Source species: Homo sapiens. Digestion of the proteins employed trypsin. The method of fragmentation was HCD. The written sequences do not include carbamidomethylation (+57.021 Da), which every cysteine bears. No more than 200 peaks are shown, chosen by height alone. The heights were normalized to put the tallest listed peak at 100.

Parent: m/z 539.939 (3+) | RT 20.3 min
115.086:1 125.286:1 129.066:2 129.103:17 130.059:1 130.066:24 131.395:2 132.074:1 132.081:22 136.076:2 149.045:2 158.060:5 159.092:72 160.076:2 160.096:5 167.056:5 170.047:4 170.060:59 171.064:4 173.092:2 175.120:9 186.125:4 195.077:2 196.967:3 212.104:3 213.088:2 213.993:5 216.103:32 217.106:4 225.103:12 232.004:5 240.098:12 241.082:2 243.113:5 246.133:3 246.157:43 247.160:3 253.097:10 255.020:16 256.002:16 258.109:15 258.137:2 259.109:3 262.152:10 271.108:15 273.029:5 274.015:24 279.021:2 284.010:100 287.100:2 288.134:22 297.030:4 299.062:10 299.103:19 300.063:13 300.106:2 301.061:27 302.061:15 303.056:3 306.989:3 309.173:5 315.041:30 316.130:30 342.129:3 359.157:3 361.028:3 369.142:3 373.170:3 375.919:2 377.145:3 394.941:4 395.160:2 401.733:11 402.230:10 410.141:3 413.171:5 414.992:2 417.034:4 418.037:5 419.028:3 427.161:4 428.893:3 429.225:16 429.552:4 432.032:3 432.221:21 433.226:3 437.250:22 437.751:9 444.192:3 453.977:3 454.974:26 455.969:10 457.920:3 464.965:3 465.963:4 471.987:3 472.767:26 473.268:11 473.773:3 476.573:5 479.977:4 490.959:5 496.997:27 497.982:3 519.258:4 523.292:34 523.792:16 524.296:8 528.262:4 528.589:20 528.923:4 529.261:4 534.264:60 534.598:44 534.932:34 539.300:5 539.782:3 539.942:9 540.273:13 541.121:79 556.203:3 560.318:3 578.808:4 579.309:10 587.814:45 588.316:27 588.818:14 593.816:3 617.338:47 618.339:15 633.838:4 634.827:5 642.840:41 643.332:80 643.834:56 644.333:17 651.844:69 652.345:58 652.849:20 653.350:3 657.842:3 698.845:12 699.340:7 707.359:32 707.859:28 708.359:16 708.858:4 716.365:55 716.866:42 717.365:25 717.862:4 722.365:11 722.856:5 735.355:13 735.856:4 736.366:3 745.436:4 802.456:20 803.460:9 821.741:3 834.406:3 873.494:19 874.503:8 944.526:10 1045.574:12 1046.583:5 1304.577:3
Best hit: WEQETAAGKGKGEAR (0.99)
Stretches of unproven order: G12-E13
Interpreted peaks:
- int. AG, 129.066
- Imm-W, 159.092
- Imm-W M+1, 160.096
- int. TA, 173.092
- y1+, 175.120
- int. GK, 186.125
- int. EQ-H2O, 240.098
- y2+, 246.157
- y2+ M+1, 247.160
- int. EQ, 258.109
- a2+, 288.134
- y6++, 309.173
- b2+, 316.130
- int. QET, 359.157
- int. ETAA, 373.170
- y8++, 401.733
- y8++ M+1, 402.230
- b3-NH3+, 427.161
- y4+, 432.221
- y4+ M+1, 433.226
- y9++, 437.250
- y9++ M+1, 437.751
- b3+, 444.192
- y10++, 472.767
- y10++ M+1, 473.268
- y10++ M+2, 473.773
- y11++, 523.292
- y11++ M+1, 523.792
- y11++ M+2, 524.296
- parent-NH3+++, 534.264
- parent-NH3+++ M+1, 534.598
- parent-NH3+++ M+2, 534.932
- parent+++, 539.942
- parent+++ M+1, 540.273
- b4-NH3+, 556.203
- y5+, 560.318
- y12-H2O++, 578.808
- y12++, 587.814
- y12++ M+1, 588.316
- y12++ M+2, 588.818
- y6+, 617.338
- y6+ M+1, 618.339
- y13-H2O++, 642.840
- y13-NH3++, 643.332
- y13-NH3++ M+1, 643.834
- y13-NH3++ M+2, 644.333
- y13++, 651.844
- y13++ M+1, 652.345
- y13++ M+2, 652.849
- y13++ M+3, 653.350
- y14-H2O++, 707.359
- y14-H2O++ M+1, 707.859
- y14-H2O++ M+2, 708.359
- y14-H2O++ M+3, 708.858
- y14++, 716.365
- y14++ M+1, 716.866
- y14++ M+2, 717.365
- y14++ M+3, 717.862
- y7+, 745.436
- y8+, 802.456
- y8+ M+1, 803.460
- y9+, 873.494
- y9+ M+1, 874.503
- y10+, 944.526
- y11+, 1045.574
- y11+ M+1, 1046.583